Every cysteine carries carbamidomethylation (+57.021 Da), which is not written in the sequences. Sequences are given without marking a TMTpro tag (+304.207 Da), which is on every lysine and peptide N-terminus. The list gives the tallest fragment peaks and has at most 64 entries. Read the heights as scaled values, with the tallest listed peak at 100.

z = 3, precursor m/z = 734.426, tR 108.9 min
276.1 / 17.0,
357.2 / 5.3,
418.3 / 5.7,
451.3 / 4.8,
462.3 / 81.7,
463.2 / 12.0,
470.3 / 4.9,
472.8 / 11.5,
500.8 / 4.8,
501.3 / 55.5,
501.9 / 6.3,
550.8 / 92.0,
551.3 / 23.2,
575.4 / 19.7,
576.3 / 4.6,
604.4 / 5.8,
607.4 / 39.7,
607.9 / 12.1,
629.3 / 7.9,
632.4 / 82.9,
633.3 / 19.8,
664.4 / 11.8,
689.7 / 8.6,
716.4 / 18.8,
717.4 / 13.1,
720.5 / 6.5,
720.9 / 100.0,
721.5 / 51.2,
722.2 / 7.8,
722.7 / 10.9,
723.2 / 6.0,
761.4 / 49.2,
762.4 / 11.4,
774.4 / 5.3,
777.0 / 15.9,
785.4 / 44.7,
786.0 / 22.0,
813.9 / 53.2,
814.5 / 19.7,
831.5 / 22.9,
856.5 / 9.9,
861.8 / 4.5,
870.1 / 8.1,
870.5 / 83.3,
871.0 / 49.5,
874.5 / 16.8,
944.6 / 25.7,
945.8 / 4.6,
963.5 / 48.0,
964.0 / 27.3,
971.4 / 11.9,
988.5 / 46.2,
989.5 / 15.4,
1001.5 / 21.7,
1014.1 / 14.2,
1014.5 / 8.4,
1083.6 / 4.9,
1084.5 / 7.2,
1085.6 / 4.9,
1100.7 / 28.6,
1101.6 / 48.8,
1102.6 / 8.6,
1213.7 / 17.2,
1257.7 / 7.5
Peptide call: IGELGGLGVLNLEGLWTR, probability 99%
Modified residues: only the fixed ones; Molecular formula: C94[13C]7H166N24[15N]2O28; Calculated monoisotopic mass: 2200.2540 Da; Explained intensity: 77%; Bonds covered: 15 of 17; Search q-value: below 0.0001; Precursor neutral mass: 2200.256 Da
Assigned peaks: 720.9 is b12++, 550.8 is b9++, 870.5 is b15++, 632.4 is y5, 462.3 is y3, 501.3 is b8++, 813.9 is b14++, 761.4 is y6, 1101.6 is y9, 963.5 is b16++, 988.5 is y8, 785.4 is b13++, 607.4 is b10++, 1100.7 is b9, 944.6 is b7, 831.5 is b6, 1001.5 is b8, 633.3 is y5 M+1, 575.4 is y4, 1213.7 is b10, 276.1 is y2, 874.5 is y7, 989.5 is y8 M+1, 1014.1 is b17++, 463.2 is y3 M+1, 971.4 is y8-NH3, 664.4 is b11++, 472.8 is b7++, 762.4 is y6 M+1, 856.5 is y7-H2O, 1102.6 is y9 M+1, 629.3 is y11++, 1257.7 is y11, 1084.5 is y9-NH3, 604.4 is b3, 418.3 is b1, 774.4 is b5, 1085.6 is y9-NH3 M+1, 1083.6 is y9-H2O

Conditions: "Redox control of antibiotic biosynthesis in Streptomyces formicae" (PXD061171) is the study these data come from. The sample is from Streptomyces formicae. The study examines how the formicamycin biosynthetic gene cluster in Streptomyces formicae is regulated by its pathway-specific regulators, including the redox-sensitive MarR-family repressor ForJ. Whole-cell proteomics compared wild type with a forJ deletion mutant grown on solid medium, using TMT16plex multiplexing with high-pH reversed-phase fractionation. Conditions of this sample: material: whole-cell biomass; medium: SFM agar; time: 5 days growth. Enzyme: trypsin. How were the spectra acquired? On Orbitrap Eclipse, using CID. Low-resolution MS/MS; allow 0.5 m/z on fragment masses.